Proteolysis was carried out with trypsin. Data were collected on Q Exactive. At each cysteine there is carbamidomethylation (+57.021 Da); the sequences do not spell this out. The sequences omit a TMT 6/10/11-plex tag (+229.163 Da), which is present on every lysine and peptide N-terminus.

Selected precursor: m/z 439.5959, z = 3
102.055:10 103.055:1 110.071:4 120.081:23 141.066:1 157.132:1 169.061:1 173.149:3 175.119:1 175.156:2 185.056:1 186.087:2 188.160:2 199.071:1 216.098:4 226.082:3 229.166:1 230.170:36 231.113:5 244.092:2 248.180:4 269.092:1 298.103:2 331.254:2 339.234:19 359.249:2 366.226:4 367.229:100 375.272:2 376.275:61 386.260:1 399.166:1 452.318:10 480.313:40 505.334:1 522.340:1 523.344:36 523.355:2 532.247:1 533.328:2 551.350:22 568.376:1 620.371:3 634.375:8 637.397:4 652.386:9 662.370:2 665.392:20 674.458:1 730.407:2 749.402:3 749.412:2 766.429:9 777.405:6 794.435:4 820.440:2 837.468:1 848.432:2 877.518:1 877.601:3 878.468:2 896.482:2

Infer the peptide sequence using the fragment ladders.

The precursor m/z of 439.5959 at charge 3+ translates to a neutral mass of 1315.766 Da.

The y ions, taken from the C-terminus, build up from water plus a proton (19.018):
y1 376.275: +357.257 = K(+229.16)
y2 523.344: +147.069 = F
y3 652.386: +129.042 = E
y4 766.429: +114.043 = N
y5 837.468: +71.039 = A
From the last y ion to the whole peptide (MH+): 479.31 = a gap consistent with H + L/I, after taking off the terminal +229.16

Beginning at a proton (1.007), read the b ions from the N-terminus:
b1 367.229: +366.222 = H with the terminal +229.16
b2 480.313: +113.084 = L/I
b3 551.350: +71.037 = A
b4 665.392: +114.042 = N
b5 794.435: +129.043 = E
Difference between MH+ less water and the last b ion: 504.33 = a gap consistent with F + K(+229.16)

The peptide comes out as HLANEFK, calculated mass 1315.765 Da. The steps do not tell L from I, so the letters chosen there are not shown by the ladders.

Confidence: 99%
Marked peaks:
367.23  b1
376.28  y1
480.31  b2
523.34  y2
230.17  intact tag
120.08  imm. F
551.35  b3
665.39  b4
339.23  a1
102.06  imm. E
452.32  a2
652.39  y3
766.43  y4
634.38  y3-H2O
777.41  b5-NH3
110.07  imm. H
794.44  b5
637.40  a4
216.10  NE-CO internal
226.08  NE-H2O internal
749.40  y4-NH3
523.36  a3
244.09  NE internal
186.09  AN internal
820.44  y5-NH3
359.25  y1-NH3
505.33  y2-H2O
837.47  y5